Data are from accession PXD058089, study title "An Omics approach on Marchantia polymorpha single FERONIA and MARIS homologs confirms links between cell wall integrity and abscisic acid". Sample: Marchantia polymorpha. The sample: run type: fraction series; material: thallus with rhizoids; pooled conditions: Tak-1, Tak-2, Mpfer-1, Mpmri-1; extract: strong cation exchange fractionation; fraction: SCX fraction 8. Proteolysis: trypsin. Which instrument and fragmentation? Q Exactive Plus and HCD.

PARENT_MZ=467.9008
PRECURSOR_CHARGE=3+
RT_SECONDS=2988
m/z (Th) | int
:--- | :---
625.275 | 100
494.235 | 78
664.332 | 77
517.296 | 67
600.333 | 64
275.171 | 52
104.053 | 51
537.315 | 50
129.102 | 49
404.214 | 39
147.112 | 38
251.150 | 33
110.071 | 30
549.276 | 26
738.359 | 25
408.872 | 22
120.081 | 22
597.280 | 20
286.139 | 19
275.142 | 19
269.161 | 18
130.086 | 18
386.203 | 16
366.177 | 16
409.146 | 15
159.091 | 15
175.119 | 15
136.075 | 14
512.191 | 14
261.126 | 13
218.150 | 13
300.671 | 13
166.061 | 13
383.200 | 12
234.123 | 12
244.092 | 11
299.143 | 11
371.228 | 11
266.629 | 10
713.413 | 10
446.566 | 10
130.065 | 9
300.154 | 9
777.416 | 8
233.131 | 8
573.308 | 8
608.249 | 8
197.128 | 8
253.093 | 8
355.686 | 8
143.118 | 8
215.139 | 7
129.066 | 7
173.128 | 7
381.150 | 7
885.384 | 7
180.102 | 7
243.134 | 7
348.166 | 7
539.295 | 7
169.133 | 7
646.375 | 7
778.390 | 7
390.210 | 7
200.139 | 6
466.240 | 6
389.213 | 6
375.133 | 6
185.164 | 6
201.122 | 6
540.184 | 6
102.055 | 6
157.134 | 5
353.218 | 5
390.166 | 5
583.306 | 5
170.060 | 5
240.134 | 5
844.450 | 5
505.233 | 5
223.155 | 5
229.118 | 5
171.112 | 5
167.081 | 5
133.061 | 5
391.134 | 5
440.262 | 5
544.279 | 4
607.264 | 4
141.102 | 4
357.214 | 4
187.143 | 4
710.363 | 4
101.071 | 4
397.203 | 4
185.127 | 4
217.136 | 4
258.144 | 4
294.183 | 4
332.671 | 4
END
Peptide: IHDQMIM(+15.99)LEGAK
Probability: 99%
Formula: C59H100N16O19S2
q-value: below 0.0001
Species: Marchantia polymorpha
Precursor neutral mass: 1400.681 Da
Peak assignments: 625.275 b5; 494.235 b4; 664.332 y6; 517.296 y5; 600.333 y6-CH4SO; 275.171 y3; 104.053 imm M; 129.102 y1-H2O; 404.214 y4; 147.112 y1; 251.150 b2; 110.071 imm H; 738.359 b6; 597.280 a5; 130.086 y1-NH3; 386.203 y4-H2O; 366.177 b3; 512.191 HDQM internal; 261.126 IM(+15.99) internal; 218.150 y2; 300.671 y6-CH4SO 2+; 244.092 DQ internal; 713.413 y7-CH4SO; 446.566 prec-CH4SO 3+; 300.154 LEG internal; 777.416 y7; 233.131 IM(+15.99)-CO internal; 608.249 b5-NH3; 253.093 HD internal; 215.139 LE-CO internal; 129.066 GA internal; 381.150 HDQ internal; 243.134 LE internal; 348.166 b3-H2O; 200.139 y2-H2O; 466.240 a4; 389.213 y7 2+; 375.133 DQM internal; 201.122 y2-NH3; 102.055 imm E; 390.166 M(+15.99)LE internal; 223.155 a2; 607.264 b5-H2O; 357.214 y7-CH4SO 2+; 710.363 a6; 101.071 imm Q; 258.144 y3-NH3; 332.671 y6 2+